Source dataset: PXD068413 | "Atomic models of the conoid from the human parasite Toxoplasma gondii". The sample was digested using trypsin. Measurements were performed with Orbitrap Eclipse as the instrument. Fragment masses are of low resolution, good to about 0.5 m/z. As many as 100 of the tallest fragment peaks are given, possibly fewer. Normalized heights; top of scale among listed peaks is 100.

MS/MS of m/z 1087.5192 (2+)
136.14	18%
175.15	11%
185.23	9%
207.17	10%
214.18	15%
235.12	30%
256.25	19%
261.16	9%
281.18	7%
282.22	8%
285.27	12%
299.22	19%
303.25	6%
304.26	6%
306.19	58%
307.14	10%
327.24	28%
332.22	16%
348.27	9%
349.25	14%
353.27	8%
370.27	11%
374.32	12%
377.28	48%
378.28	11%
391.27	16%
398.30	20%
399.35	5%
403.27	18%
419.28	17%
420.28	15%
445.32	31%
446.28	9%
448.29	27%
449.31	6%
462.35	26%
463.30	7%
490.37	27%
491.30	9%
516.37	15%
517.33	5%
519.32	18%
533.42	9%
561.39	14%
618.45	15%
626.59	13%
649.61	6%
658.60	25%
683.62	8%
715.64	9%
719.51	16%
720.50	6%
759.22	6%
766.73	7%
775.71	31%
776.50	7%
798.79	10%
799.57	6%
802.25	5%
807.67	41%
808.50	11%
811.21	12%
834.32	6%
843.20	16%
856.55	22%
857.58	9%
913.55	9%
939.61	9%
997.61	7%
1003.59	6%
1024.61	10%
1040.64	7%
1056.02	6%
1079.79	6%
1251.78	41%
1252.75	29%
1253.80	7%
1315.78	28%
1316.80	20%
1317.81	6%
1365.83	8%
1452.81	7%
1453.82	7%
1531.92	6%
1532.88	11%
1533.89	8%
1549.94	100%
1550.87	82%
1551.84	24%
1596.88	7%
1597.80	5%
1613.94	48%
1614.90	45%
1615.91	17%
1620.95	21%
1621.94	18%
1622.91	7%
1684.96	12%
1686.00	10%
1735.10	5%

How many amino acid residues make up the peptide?
20 amino acid residues.

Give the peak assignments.
- y1 +R, 175.15
- y3 +SE, 391.27
- y4 +Q, 519.32
- y5 +V, 618.45
- y6 +T, 719.51
- y7 +H, 856.55
- y8 +M(ox), 1003.59
- y11 +PNT, 1315.78
- y12++ +N, 715.64
- y13++ +S, 759.22
- y14 +P, 1613.94
- y14++, 807.67
- y15 +A, 1684.96
- y15++, 843.20
- b2 +YA, 235.12
- b3 +A, 306.19
- b4 +A, 377.28
- b5 +L, 490.37
- b6 +A, 561.39
- y3-NH3, 374.32
- y11-H2O++, 649.61
- y14-NH3, 1596.88
- b10-NH3, 939.61
- a2, 207.17
- a4, 349.25
- a5, 462.35
- a6, 533.42
- b7 or y11++, 658.60
- b4 isotope, 378.28
- b5 isotope, 491.30
- y6 isotope, 720.50
- y7 isotope, 857.58
- y11 isotope, 1316.80
- y14-NH3 isotope, 1597.80
- y14 isotope, 1614.90
- y15 isotope, 1686.00

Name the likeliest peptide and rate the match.
#1 YAAALAPSNPNTM(ox)HTVQSER, confident, 99%

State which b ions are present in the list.
b2, b3, b4, b5 and b6.

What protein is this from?
Sjogren's syndrome/scleroderma autoantigen 1 (Autoantigen p27) protein (TGME49_212260, S8GEK6), residues 312 to 331.